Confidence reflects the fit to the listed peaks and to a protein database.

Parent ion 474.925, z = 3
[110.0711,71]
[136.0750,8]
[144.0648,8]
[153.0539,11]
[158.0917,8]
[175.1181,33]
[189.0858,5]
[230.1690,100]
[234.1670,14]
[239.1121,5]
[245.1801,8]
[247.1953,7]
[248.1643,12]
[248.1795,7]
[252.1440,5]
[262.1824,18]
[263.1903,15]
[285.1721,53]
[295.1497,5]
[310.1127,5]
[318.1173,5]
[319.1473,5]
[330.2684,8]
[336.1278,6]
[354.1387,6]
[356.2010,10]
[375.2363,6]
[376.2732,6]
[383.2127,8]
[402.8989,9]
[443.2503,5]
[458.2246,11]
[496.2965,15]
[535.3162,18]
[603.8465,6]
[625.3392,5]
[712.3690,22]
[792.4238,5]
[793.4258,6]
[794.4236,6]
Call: DTHK[TMT6plex]SEIAHR
Posterior probability: 0.99
Lower-ranked matches: n/a
PTMs: a TMT 6/10/11-plex tag on K4 | Theoretical neutral mass: 1421.7578 Da | Bond coverage: 7 of 9 | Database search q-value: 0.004 | Source protein: Albumin (ALB, P02769) | Residues: 25-34 | Stretches of unproven order: D1-T2, A8-H9
Ions assigned: immonium H at 110.0711, y1-NH3 at 158.0917, y1 at 175.1181, a2 at 189.0858, intact tag at 230.1690, y2-NH3 at 295.1497, b3-H2O at 336.1278, b3 at 354.1387, b4^2+ at 356.2010, y3 at 383.2127, y8^3+ at 402.8989, y4 at 496.2965, y7^2+ at 535.3162, y8^2+ at 603.8465, y5 at 625.3392, y6 at 712.3690

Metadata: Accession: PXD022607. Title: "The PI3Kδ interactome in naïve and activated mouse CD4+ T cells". Organism: Mus musculus. Affinity purification of biotin-tagged PI3K p110δ from primary mouse CD4+ T cells, compared with control purifications from BirA-only mice, identifies the p110δ interactome. Purifications from unstimulated and TCR-stimulated cells were compared, and the interactome of naïve CD4+ T cells was compared with that of IL-2-expanded T cell blasts. Three independent experiments were TMT10plex-labelled and pooled. The sample: material: CD4+ T cell blasts; extract: streptavidin affinity purification; mixed: p110δ-AviTag vs control pull-down, unstimulated vs TCR-stimulated. Peptides were generated by digestion with trypsin. Instrument: Q Exactive Plus; fragmentation: HCD.